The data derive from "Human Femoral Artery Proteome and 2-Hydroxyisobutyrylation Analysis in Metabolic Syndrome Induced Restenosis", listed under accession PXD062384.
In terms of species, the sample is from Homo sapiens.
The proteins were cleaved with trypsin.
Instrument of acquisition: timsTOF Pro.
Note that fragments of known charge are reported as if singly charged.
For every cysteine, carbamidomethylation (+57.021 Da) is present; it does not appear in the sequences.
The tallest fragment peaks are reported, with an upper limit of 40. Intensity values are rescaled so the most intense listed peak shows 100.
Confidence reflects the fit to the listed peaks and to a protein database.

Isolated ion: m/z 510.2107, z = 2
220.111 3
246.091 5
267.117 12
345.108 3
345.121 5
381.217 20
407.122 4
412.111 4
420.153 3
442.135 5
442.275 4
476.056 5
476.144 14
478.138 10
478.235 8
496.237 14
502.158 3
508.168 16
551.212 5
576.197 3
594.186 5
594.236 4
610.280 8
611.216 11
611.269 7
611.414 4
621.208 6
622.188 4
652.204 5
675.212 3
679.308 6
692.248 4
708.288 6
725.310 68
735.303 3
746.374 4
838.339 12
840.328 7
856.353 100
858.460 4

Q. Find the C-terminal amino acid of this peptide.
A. K, lysine.

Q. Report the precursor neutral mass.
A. 1018.407 Da, found by subtracting 1.00728 from the m/z and multiplying the difference by 2.

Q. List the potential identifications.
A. YMDNDYAK
ID confidence: very strong, 99%

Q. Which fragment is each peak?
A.
a2: 267.117
y3: 381.217
int(MDND): 476.144
y4-18: 478.235
y4: 496.237
int(DNDY): 508.168
y5: 610.280
b5-18: 621.208
b5-17: 622.188
y6-17: 708.288
y6: 725.310
y7-18: 838.339
y7: 856.353